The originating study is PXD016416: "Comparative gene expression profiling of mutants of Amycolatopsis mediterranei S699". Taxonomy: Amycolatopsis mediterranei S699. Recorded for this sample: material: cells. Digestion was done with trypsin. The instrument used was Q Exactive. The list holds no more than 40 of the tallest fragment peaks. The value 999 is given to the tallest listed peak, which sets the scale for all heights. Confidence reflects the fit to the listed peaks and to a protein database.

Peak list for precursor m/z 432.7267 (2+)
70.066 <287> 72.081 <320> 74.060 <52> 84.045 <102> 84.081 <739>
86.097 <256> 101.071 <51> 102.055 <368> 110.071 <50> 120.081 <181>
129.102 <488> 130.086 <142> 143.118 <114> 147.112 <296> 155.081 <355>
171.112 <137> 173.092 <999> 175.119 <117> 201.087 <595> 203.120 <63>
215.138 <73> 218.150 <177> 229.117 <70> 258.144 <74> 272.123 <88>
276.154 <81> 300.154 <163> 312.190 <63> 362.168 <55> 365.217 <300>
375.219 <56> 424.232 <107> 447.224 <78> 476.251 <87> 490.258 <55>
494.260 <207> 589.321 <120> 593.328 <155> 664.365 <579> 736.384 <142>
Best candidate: AEAVEFAK (confidence 99%)
Molecular formula: C39H61N9O13
Theoretical neutral mass: 863.4389 Da
Cleavages seen: 6 of 7
Protein: YCII-related domain-containing protein (RAM_10210, A0A9R0NTT3)
Location: 85-92
Organism: Amycolatopsis mediterranei
Order taken from the database: A1-E2
Peaks accounted for: imm(V) = 72.081, imm(E-H2O) = 84.045, imm(K-NH3) = 84.081, imm(E) = 102.055, imm(F) = 120.081, y1-H2O = 129.102, y1-NH3 = 130.086, internal AV-CO = 143.118, y1 = 147.112, internal AV = 171.112, a2 = 173.092, b2 = 201.087, y2 = 218.150, internal VE = 229.117, b3 = 272.123, internal EAV = 300.154, y3 = 365.217, internal AVEF = 447.224, y4-H2O = 476.251, y4 = 494.260, y5 = 593.328, y6 = 664.365